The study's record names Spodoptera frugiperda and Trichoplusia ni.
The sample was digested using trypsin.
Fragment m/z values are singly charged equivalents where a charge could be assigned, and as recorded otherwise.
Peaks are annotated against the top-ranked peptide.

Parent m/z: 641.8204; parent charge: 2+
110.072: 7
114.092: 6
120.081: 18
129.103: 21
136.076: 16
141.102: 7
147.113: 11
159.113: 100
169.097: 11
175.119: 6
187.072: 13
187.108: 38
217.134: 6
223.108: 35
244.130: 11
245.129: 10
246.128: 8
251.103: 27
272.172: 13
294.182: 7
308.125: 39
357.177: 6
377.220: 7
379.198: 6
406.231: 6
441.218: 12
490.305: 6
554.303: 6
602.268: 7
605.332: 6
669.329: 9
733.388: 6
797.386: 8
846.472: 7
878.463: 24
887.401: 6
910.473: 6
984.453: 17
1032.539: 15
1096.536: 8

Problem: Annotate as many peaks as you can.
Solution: 147.11 [y1 +K], 294.18 [y2 +F], 441.22 [y3 +M(+15.99)], 554.30 [y4 +I], 669.33 [y5 +D], 797.39 [y6 +Q], 910.47 [y7 +I], 1096.54 [y9 +GE], 187.11 [b2 +SV], 244.13 [b3 +G], 129.10 [y1-H2O], 377.22 [y3-CH4SO], 490.31 [y4-CH4SO], 605.33 [y5-CH4SO], 733.39 [y6-CH4SO], 846.47 [y7-CH4SO], 1032.54 [y9-CH4SO], 169.10 [b2-H2O], 159.11 [a2], 187.07 [GE internal], 357.18 [IQD internal], 120.08 [immonium F]

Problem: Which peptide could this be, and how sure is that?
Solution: SVGEIQDIM(+15.99)FK
Reliability: very high, 99%

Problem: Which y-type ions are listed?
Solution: y1, y2, y3, y4, y5, y6, y7 and y9.

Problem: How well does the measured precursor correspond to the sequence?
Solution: m/z calculated: 641.8210. Resulting error: -1.0 ppm.

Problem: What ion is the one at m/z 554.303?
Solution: It is y4 at m/z 554.303: the last 4 residues (IMFK), charge 1+.

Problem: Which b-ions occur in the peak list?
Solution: b2 and b3.